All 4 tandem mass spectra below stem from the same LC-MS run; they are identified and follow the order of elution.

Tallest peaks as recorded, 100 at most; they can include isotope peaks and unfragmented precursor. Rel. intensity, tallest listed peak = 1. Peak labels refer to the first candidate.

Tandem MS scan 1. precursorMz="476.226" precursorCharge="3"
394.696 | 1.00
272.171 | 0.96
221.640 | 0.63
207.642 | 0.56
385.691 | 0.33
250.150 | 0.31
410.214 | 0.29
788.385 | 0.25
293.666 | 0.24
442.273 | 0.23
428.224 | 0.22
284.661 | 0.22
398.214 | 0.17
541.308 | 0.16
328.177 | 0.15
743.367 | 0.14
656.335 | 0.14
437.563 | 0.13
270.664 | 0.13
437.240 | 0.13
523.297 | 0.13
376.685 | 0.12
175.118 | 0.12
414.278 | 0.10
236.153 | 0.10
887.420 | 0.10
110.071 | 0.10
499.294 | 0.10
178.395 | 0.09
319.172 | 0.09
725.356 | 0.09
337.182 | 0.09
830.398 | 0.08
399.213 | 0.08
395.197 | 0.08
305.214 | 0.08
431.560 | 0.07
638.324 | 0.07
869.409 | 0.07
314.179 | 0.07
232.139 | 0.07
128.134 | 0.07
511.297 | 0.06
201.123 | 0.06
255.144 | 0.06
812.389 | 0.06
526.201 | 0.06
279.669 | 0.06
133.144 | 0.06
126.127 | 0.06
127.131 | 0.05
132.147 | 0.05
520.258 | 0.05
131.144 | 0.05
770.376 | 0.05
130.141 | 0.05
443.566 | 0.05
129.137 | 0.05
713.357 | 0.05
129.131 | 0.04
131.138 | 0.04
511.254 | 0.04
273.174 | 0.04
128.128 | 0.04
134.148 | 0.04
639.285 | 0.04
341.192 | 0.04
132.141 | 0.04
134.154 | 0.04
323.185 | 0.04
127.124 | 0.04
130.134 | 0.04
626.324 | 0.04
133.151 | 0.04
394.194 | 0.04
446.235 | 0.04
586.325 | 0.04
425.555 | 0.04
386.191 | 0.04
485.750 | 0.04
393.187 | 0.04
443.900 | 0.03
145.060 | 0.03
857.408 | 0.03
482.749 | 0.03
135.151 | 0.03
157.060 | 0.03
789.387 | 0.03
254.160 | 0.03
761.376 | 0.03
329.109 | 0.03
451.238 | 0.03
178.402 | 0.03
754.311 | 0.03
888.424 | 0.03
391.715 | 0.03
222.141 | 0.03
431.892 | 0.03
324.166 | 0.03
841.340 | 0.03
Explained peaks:
m/z 175.118: y1
m/z 272.171: y2
m/z 526.201: y4
m/z 639.285: y5
m/z 754.311: y6
m/z 841.340: y7
m/z 442.273: b1
m/z 221.640: b1++
m/z 499.294: b2
m/z 250.150: b2++
m/z 586.325: b3
m/z 293.666: b3++
m/z 337.182: b4++
m/z 788.385: b5
m/z 394.696: b5++
m/z 451.238: b6++
m/z 254.160: y2-H2O
m/z 255.144: y2-NH3
m/z 341.192: y3-H3PO4
m/z 428.224: y4-H3PO4
m/z 541.308: y5-H3PO4
m/z 656.335: y6-H3PO4
m/z 743.367: y7-H3PO4
m/z 830.398: y8-H3PO4
m/z 887.420: y9-H3PO4
m/z 284.661: b3-H2O++
m/z 328.177: b4-H2O++
m/z 770.376: b5-H2O
m/z 385.691: b5-H2O++
m/z 485.750: b7-H2O++
m/z 414.278: a1
m/z 443.566: precursor-H3PO4+++
m/z 145.060: int(GS)
m/z 201.123: int(IS)
m/z 110.071: imm. H
m/z 305.214: intact tag
m/z 126.127: tag reporter
m/z 127.124: tag reporter
m/z 127.131: tag reporter
m/z 128.128: tag reporter
m/z 128.134: tag reporter
m/z 129.131: tag reporter
m/z 129.137: tag reporter
m/z 130.134: tag reporter
m/z 130.141: tag reporter
m/z 131.138: tag reporter
m/z 131.144: tag reporter
m/z 132.141: tag reporter
m/z 132.147: tag reporter
m/z 133.144: tag reporter
m/z 133.151: tag reporter
m/z 134.148: tag reporter
m/z 134.154: tag reporter
m/z 135.151: tag reporter
m/z 222.141: b1++ M+1
m/z 273.174: y2 M+1
m/z 386.191: b5-H2O++ M+1
m/z 395.197: b5++ M+1
m/z 443.900: precursor-H3PO4+++ M+1
m/z 789.387: b5 M+1
m/z 888.424: y9-H3PO4 M+1
Candidates:
* (tmtpro)-HGSSDISS(ph)PR (0.98)
Chemical formula: C49[13C]7H93N16[15N]2O23P
Calculated mass: 1425.6574 Da
Share of listed intensity explained: 69%
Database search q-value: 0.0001
From protein: BUD13 homolog (BUD13, Q9BRD0)
Organism: Homo sapiens

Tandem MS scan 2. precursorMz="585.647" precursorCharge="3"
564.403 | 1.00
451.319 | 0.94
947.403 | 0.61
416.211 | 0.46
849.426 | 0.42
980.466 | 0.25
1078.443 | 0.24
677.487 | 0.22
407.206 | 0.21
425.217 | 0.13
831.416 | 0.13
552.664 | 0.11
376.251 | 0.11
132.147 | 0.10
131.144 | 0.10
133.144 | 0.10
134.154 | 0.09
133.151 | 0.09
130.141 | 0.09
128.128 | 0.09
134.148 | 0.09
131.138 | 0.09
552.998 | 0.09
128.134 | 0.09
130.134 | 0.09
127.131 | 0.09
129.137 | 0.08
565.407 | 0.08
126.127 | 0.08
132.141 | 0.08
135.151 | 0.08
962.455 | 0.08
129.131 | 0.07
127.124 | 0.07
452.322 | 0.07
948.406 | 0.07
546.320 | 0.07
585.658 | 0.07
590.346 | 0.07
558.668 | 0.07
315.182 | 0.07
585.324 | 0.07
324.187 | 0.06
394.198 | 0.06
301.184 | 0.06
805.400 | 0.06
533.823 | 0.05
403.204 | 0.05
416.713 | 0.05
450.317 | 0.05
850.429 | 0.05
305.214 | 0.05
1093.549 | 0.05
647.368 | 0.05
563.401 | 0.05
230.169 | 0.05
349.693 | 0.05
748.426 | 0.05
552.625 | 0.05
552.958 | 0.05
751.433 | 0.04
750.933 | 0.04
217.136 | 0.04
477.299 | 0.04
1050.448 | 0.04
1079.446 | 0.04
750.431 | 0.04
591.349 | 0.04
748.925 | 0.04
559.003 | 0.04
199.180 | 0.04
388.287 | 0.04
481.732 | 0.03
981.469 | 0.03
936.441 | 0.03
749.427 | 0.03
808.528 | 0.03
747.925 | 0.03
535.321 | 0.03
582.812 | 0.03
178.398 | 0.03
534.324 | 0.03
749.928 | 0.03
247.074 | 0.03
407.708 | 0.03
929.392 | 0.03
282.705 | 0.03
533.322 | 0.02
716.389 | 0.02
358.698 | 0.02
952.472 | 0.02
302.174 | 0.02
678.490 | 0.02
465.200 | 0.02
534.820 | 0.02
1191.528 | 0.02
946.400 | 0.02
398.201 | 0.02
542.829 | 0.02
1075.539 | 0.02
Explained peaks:
m/z 451.319: y1
m/z 564.403: y2
m/z 282.705: y2++
m/z 677.487: y3
m/z 808.528: y4
m/z 376.251: b1
m/z 477.299: b2
m/z 947.403: b6
m/z 1078.443: b7
m/z 1191.528: b8
m/z 546.320: b3-H3PO4
m/z 647.368: b4-H3PO4
m/z 849.426: b6-H3PO4
m/z 929.392: b6-H2O
m/z 980.466: b7-H3PO4
m/z 1093.549: b8-H3PO4
m/z 1050.448: a7
m/z 247.074: int(DM)
m/z 305.214: intact tag
m/z 126.127: tag reporter
m/z 127.124: tag reporter
m/z 127.131: tag reporter
m/z 128.128: tag reporter
m/z 128.134: tag reporter
m/z 129.131: tag reporter
m/z 129.137: tag reporter
m/z 130.134: tag reporter
m/z 130.141: tag reporter
m/z 131.138: tag reporter
m/z 131.144: tag reporter
m/z 132.141: tag reporter
m/z 132.147: tag reporter
m/z 133.144: tag reporter
m/z 133.151: tag reporter
m/z 134.148: tag reporter
m/z 134.154: tag reporter
m/z 135.151: tag reporter
m/z 452.322: y1 M+1
m/z 565.407: y2 M+1
m/z 678.490: y3 M+1
m/z 850.429: b6-H3PO4 M+1
m/z 948.406: b6 M+1
m/z 981.469: b7-H3PO4 M+1
m/z 1079.446: b7 M+1
Candidates:
* (tmtpro)-ATS(ph)TSDMLLK(tmtpro) (0.90)
* (tmtpro)-ATST(ph)SDMLLK(tmtpro) (0.05)
The doubt is over which residue is modified.
Chemical formula: C60[13C]14H130N13[15N]4O26PS
Calculated mass: 1753.9182 Da
Share of listed intensity explained: 66%
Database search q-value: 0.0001
From protein: Pre-mRNA-splicing factor RBM22 (RBM22, Q9NW64)
Organism: Homo sapiens

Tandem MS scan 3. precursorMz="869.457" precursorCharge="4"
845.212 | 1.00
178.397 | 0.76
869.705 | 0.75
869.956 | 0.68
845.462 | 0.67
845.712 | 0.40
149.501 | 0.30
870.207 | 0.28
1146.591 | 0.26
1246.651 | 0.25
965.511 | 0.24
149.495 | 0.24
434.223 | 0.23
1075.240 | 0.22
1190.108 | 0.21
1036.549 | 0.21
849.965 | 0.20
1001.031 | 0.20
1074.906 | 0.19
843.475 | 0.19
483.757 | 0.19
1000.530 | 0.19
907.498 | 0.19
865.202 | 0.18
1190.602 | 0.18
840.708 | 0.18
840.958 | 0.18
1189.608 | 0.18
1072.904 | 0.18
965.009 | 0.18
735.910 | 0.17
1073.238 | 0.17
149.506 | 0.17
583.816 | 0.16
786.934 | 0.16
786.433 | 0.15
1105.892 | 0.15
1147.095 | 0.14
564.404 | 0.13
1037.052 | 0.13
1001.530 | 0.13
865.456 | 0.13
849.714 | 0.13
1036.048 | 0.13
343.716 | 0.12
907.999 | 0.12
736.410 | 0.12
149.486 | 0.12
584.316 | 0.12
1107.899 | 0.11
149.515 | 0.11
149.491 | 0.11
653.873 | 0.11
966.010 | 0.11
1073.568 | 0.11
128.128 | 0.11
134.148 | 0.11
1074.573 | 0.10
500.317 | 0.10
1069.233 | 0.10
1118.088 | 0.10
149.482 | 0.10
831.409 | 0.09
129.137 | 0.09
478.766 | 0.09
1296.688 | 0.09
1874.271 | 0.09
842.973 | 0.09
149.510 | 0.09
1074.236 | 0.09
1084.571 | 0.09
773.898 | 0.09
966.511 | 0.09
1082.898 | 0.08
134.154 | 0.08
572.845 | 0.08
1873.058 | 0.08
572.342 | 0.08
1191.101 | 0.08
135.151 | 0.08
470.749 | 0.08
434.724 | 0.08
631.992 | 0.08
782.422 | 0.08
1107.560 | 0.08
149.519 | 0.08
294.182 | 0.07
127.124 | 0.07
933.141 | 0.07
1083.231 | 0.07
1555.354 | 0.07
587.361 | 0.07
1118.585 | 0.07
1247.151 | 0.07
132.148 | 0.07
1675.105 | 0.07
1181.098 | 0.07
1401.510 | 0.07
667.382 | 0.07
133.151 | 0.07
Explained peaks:
m/z 564.404: y2
m/z 587.361: y7++
m/z 667.382: y8++
m/z 735.910: y9++
m/z 786.433: y10++
m/z 842.973: y11++
m/z 907.498: y12++
m/z 965.009: y13++
m/z 1000.530: y14++
m/z 1036.048: y15++
m/z 1189.608: y18++
m/z 773.898: b12++
m/z 831.409: b13++
m/z 1181.098: y18-NH3++
m/z 294.182: b3-H3PO4++
m/z 343.716: b4-H3PO4++
m/z 434.223: b5-H2O++
m/z 483.757: b6-H2O++
m/z 583.816: b8-H2O++
m/z 572.342: b9-H3PO4++
m/z 653.873: b10-H3PO4++
m/z 782.422: b13-H3PO4++
m/z 865.202: precursor-NH3++++
m/z 127.124: tag reporter
m/z 128.128: tag reporter
m/z 129.137: tag reporter
m/z 132.148: tag reporter
m/z 133.151: tag reporter
m/z 134.148: tag reporter
m/z 134.154: tag reporter
m/z 135.151: tag reporter
m/z 434.724: b5-H2O++ M+1
m/z 572.845: b9-H3PO4++ M+1
m/z 584.316: b8-H2O++ M+1
m/z 736.410: y9++ M+1
m/z 786.934: y10++ M+1
m/z 865.456: precursor-NH3++++ M+1
m/z 907.999: y12++ M+1
m/z 965.511: y13++ M+1
m/z 966.010: y13++ M+2
m/z 966.511: y13++ M+3
m/z 1001.031: y14++ M+1
m/z 1001.530: y14++ M+2
m/z 1036.549: y15++ M+1
m/z 1037.052: y15++ M+2
m/z 1190.108: y18++ M+1
m/z 1190.602: y18++ M+2
m/z 1191.101: y18++ M+3
Candidates:
* (tmtpro)-RGS(ph)VTVLSGYAADEITHC(cam)IRPQDIK(tmtpro) (0.98)
Chemical formula: C135[13C]14H247N38[15N]4O48PS
Calculated mass: 3473.7987 Da
Share of listed intensity explained: 37%
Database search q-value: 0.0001
From protein: RNA demethylase ALKBH5 (ALKBH5, Q6P6C2)
Organism: Homo sapiens

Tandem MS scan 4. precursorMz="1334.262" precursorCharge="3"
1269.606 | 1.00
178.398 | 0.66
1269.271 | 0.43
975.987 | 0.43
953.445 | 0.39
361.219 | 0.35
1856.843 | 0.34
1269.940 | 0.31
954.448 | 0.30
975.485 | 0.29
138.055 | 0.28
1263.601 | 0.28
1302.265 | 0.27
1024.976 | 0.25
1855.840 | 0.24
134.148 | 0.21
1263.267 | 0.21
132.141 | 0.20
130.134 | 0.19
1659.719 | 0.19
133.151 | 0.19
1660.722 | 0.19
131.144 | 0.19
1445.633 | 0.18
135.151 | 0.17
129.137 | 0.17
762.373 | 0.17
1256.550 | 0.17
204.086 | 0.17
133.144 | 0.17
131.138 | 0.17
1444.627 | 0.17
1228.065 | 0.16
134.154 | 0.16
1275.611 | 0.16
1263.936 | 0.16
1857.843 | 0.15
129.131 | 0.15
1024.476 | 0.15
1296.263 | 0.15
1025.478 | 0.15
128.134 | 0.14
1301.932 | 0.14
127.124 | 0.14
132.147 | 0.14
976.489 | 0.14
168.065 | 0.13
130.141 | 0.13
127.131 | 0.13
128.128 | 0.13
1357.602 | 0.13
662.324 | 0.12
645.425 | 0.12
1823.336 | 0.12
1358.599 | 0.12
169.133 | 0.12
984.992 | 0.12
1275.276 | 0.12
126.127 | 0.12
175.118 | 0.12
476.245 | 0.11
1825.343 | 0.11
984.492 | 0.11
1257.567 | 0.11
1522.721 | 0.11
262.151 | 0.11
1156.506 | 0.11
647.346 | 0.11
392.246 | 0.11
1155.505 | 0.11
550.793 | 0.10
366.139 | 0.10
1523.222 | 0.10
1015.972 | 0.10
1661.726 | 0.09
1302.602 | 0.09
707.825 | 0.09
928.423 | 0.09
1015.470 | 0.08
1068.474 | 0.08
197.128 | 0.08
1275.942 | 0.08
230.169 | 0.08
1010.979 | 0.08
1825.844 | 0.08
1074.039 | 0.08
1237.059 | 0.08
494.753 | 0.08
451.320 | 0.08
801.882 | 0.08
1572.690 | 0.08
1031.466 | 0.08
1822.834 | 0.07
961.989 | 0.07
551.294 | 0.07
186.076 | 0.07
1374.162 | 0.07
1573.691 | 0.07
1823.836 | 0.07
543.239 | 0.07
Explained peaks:
m/z 175.118: y1
m/z 262.151: y2
m/z 361.219: y3
m/z 476.245: y4
m/z 662.324: y5
m/z 953.445: y7
m/z 1068.474: y8
m/z 1155.505: y9
m/z 1256.550: y10
m/z 1357.602: y11
m/z 1444.627: y12
m/z 1572.690: y13
m/z 1659.719: y14
m/z 1855.840: y16
m/z 928.423: y16++
m/z 392.246: b1
m/z 647.346: b3-H3PO4
m/z 762.373: b4-H3PO4
m/z 543.239: b6-H3PO4++
m/z 801.882: b11-H3PO4++
m/z 1024.476: b16-H3PO4++
m/z 126.127: tag reporter
m/z 127.124: tag reporter
m/z 127.131: tag reporter
m/z 128.128: tag reporter
m/z 128.134: tag reporter
m/z 129.131: tag reporter
m/z 129.137: tag reporter
m/z 130.134: tag reporter
m/z 130.141: tag reporter
m/z 131.138: tag reporter
m/z 131.144: tag reporter
m/z 132.141: tag reporter
m/z 132.147: tag reporter
m/z 133.144: tag reporter
m/z 133.151: tag reporter
m/z 134.148: tag reporter
m/z 134.154: tag reporter
m/z 135.151: tag reporter
m/z 954.448: y7 M+1
m/z 1024.976: b16-H3PO4++ M+1
m/z 1025.478: b16-H3PO4++ M+2
m/z 1156.506: y9 M+1
m/z 1358.599: y11 M+1
m/z 1445.633: y12 M+1
m/z 1573.691: y13 M+1
m/z 1660.722: y14 M+1
m/z 1661.726: y14 M+2
m/z 1856.843: y16 M+1
m/z 1857.843: y16 M+2
Candidates:
* (tmtpro)-SWS(ph)DRS(ph)IFSGIGSTAEPVSQSTTSDYQWDVSR (0.95)
Chemical formula: C160[13C]7H253N43[15N]2O65P2
Calculated mass: 3999.7526 Da
Share of listed intensity explained: 49%
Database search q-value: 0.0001
From protein: Protein LYRIC (MTDH, Q86UE4)
Organism: Homo sapiens

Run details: The sample originates from Homo sapiens. Conditions of this sample: extract: phosphopeptide enrichment (Fe-NTA). Proteolytic enzyme: trypsin. Fragment spectra were generated by HCD and measured on Orbitrap Fusion Lumos.